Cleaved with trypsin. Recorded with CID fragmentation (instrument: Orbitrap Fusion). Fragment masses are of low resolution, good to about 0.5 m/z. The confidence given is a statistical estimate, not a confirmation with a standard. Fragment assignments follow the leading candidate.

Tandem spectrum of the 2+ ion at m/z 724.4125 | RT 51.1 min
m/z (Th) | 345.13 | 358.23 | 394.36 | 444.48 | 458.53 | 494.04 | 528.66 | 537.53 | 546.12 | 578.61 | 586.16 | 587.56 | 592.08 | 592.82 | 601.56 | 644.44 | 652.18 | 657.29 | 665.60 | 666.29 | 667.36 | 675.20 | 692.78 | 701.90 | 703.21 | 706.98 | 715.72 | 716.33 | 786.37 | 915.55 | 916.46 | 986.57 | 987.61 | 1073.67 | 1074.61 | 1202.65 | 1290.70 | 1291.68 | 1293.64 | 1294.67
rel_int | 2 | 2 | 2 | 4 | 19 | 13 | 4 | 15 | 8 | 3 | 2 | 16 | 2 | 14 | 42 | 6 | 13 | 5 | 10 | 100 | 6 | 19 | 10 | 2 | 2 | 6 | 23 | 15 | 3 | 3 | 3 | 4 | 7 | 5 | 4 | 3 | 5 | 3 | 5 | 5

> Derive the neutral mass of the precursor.
It is 1446.810 Da, since (m/z − 1.00728) × 2 gives that value.

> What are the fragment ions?
y3-NH3: 358.23
b5^2+: 458.53
b6^2+: 494.04
b7^2+: 537.53
b1: 587.56
b8^2+: 601.56
b9^2+: 666.29
b5: 915.55
b6: 986.57
b7: 1073.67

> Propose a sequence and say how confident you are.
[+229.1629]-K[+229.1629]GAAEASQEV
Chance of being right: 99%
Could also be: none in contention

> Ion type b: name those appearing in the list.
b1, b5, b6, b7, b8 and b9.

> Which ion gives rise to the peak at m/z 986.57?
That's b6 at m/z 986.57, in other words the first 6 residues (KGAAEA), charge 1+.

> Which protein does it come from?
Histone H2A (PAPYR_2295, A0ABQ8UQ26), residues 176 to 185.